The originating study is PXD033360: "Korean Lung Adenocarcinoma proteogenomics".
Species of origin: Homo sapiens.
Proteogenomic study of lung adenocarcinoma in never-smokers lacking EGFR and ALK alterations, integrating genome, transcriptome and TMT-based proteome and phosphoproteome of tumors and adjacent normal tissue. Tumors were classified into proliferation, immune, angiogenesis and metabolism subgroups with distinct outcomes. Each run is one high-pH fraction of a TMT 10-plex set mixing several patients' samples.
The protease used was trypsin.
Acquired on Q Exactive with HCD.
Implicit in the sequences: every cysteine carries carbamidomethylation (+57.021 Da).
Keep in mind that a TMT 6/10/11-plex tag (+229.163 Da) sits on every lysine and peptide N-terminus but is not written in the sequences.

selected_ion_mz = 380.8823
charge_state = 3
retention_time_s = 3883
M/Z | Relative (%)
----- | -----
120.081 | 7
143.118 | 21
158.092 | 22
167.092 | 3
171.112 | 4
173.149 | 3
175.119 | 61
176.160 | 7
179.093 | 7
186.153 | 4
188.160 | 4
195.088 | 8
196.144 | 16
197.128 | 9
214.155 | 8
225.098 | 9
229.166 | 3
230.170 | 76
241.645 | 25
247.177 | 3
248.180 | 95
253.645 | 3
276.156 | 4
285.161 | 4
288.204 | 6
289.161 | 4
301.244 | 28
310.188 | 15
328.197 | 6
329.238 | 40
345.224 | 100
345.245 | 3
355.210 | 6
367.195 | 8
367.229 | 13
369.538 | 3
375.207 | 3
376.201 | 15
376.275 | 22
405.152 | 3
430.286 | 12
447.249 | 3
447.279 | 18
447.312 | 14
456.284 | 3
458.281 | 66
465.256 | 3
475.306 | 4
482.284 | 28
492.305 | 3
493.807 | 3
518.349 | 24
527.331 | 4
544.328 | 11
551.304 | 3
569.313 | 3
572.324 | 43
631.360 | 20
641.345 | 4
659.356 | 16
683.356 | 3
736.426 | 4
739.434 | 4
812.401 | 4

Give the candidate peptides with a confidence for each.
VENSHGLR, 99%

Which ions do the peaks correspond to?
internal-GL-28 at 143.118; y1-17 at 158.092; internal-HG-28 at 167.092; internal-GL at 171.112; y1 at 175.119; internal-HG at 195.088; internal-SH at 225.098; tag ion at 230.170; y4^2 at 241.645; y5-18^2 at 276.156; y5^2 at 285.161; y2 at 288.204; a1 at 301.244; y3-17 at 328.197; b1 at 329.238; y3 at 345.224; p-17^3 at 375.207; a2 at 430.286; b2 at 458.281; y4-17 at 465.256; y4 at 482.284; a3 at 544.328; y5-18 at 551.304; y5 at 569.313; b3 at 572.324; a4 at 631.360; b4-18 at 641.345; b4 at 659.356; y6 at 683.356; y7 at 812.401

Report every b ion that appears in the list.
b1, b2, b3 and b4.

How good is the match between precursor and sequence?
Computed m/z 380.8823, giving +0.1 ppm error.

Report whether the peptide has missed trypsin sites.
No, none.

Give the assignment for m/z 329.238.
The signal at m/z 329.238 corresponds to b1, namely the first residue (V), charge 1+.